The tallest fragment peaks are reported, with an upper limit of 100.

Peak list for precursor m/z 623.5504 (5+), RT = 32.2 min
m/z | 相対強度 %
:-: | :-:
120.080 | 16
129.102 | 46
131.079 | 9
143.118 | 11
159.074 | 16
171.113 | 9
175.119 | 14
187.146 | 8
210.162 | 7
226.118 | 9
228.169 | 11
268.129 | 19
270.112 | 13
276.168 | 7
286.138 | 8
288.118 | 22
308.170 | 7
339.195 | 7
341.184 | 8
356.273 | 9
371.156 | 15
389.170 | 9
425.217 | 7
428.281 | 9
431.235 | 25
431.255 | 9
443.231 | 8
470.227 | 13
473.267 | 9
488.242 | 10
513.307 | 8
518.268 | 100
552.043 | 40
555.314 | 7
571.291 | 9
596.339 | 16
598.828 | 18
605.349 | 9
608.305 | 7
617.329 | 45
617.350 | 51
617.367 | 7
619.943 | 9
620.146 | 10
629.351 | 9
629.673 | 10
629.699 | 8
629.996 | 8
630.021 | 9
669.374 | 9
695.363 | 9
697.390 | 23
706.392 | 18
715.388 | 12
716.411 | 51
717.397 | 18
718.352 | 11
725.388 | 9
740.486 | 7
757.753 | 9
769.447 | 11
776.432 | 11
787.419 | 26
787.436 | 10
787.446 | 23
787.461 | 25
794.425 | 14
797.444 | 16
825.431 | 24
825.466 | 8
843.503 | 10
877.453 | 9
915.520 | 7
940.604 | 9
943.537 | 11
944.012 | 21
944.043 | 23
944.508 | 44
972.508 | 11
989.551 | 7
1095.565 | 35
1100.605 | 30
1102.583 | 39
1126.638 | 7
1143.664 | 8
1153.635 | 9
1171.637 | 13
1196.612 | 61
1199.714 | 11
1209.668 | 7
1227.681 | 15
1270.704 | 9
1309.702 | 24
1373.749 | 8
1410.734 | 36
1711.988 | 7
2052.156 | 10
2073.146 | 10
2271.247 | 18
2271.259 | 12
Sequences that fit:
- TGETVKVKPTSVPAFRPGAQFKAVVSGAQR | 99%
Precursor error: +0.3 ppm
Explained intensity: 41%
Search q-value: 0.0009
Source protein: DNA-binding protein HupB (hupB, P9WMK7)
Precursor neutral mass: 3112.716 Da
Interpreted peaks: {"imm. F": 120.080, "a(2)": 131.079, "b(2)": 159.074, "y(1)": 175.119, "internal PGA": 226.118, "internal PTS-H2O": 268.129, "b(3)-H2O": 270.112, "internal PTS": 286.138, "b(3)": 288.118, "b(4)-H2O": 371.156, "b(4)": 389.170, "y(4)": 431.235, "b(5)-H2O": 470.227, "b(5)": 488.242, "y(5)": 518.268, "b(12)-H2O^2": 605.349, "y(6)": 617.329, "precursor-H2O^5": 619.943, "precursor-NH3^5": 620.146, "y(18)^3": 629.673, "b(7)-H2O": 697.390, "b(7)": 715.388, "y(7)": 716.411, "y(21)^3": 725.388, "y(22)^3": 757.753, "b(22)^3": 776.432, "y(8)": 787.446, "b(8)": 843.503, "y(9)": 915.520, "y(18)^2": 944.012, "y(18)^2 iso1": 944.508, "b(12)-H2O": 1209.668, "b(12)": 1227.681, "b(20)": 2052.156, "y(20)": 2073.146, "y(22)": 2271.247}

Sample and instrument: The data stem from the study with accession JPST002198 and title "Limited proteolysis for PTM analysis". A mycobacterial DNA-binding protein with a long lysine-rich intrinsically disordered region was analysed for post-translational modifications by limited trypsin proteolysis. The native mycobacterial protein was compared with a recombinant version expressed in E. coli, which lacked the lysine methylation. Digestion enzyme: trypsin. Instrument = TripleTOF 5600.